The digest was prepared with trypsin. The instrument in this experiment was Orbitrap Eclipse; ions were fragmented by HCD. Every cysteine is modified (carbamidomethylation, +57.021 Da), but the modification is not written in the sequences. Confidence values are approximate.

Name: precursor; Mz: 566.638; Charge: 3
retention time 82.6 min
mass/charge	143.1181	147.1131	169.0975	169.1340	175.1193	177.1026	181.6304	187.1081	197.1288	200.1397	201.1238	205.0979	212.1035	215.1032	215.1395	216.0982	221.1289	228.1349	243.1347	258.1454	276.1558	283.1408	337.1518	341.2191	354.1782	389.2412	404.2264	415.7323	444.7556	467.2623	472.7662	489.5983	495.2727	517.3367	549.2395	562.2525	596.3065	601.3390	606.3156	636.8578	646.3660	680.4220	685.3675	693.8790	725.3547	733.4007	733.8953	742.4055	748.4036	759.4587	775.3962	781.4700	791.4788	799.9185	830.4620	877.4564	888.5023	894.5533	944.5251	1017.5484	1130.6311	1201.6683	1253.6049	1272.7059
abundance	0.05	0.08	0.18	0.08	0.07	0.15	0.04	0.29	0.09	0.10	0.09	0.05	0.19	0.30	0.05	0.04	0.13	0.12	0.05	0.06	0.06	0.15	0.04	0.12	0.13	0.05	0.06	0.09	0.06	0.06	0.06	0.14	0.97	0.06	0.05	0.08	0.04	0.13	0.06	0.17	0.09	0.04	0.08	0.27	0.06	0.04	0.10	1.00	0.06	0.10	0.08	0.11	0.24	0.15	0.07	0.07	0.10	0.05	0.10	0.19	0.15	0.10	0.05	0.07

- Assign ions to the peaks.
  [(147.1131, "y1 +K"), (276.1558, "y2 +E"), (389.2412, "y3 +I"), (517.3367, "y4 +K"), (759.4587, "y6 +LE"), (888.5023, "y7 +E"), (444.7556, "y7²⁺"), (1017.5484, "y8 +E"), (1130.6311, "y9 +L"), (1201.6683, "y10 +A"), (601.3390, "y10²⁺"), (1272.7059, "y11 +A"), (636.8578, "y11²⁺"), (693.8790, "y12²⁺ +N"), (742.4055, "y13²⁺ +P"), (495.2727, "y13³⁺"), (799.9185, "y14²⁺ +D"), (215.1032, "b2 +VD"), (258.1454, "y2-H2O"), (685.3675, "y12-NH3²⁺"), (733.4007, "y13-H2O²⁺"), (733.8953, "y13-NH3²⁺"), (187.1081, "a2"), (212.1035, "int PN"), (215.1395, "int LE-CO"), (243.1347, "int LE"), (283.1408, "int PNA"), (354.1782, "int PNAA"), (467.2623, "int PNAAL"), (596.3065, "int PNAALE")]

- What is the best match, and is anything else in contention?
  VDPNAALEELEKIEK (99%)